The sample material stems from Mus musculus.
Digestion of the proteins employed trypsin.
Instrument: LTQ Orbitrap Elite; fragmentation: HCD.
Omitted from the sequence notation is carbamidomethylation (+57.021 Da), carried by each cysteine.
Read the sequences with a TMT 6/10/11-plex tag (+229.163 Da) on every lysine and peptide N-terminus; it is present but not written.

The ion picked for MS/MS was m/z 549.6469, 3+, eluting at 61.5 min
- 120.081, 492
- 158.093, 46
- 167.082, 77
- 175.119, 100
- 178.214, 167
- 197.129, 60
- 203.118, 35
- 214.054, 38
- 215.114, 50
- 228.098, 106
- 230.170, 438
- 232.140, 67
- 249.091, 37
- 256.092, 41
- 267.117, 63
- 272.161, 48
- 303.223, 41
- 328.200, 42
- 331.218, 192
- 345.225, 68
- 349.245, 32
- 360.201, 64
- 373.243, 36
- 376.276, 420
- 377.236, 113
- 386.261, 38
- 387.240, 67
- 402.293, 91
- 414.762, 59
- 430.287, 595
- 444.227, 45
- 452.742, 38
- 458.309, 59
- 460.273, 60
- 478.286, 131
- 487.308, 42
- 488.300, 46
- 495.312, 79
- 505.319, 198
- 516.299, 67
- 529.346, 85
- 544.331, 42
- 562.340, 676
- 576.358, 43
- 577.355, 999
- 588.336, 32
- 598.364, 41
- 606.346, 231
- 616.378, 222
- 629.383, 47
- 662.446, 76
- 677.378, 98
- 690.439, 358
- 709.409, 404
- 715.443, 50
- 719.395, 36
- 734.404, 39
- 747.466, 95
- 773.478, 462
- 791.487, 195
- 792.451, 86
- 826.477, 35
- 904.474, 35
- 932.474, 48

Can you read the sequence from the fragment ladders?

The precursor at m/z 549.6469 with charge 3+ has a neutral mass of 1645.919 Da.

The y ladder begins at 19.018 (water plus a proton) and is read from the C-terminus:
y1 376.276: +357.258 = K(+229.16)
y2 505.319: +129.043 = E
y3 562.340: +57.021 = G
y4 709.409: +147.069 = F
From the last y ion up to MH+: 937.52 = an open gap

Reading from the N-terminal end, the b series starts at a proton (1.007):
b1 331.218: +330.211 = T with the terminal +229.16
b2 430.287: +99.069 = V
b3 577.355: +147.068 = F
b4 690.439: +113.084 = L/I
b5 791.487: +101.048 = T

b 791.487 plus y 709.409 differs from the neutral mass plus two protons by 147.04 = M(+15.99)

The peptide TVFLTM[+15.9949]FGEK is the match, with a theoretical mass of 1645.916 Da. The ladders do not distinguish L from I.

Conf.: 0.99
Ions assigned: 120.081 immonium F; 230.170 whole tag; 249.091 TM[+15.9949] internal; 303.223 a1; 331.218 b1; 376.276 y1; 402.293 a2; 430.287 b2; 487.308 y2-18; 505.319 y2; 544.331 y3-18; 562.340 y3; 577.355 b3; 662.446 a4; 690.439 b4; 709.409 y4; 773.478 b5-18; 791.487 b5; 792.451 y5-64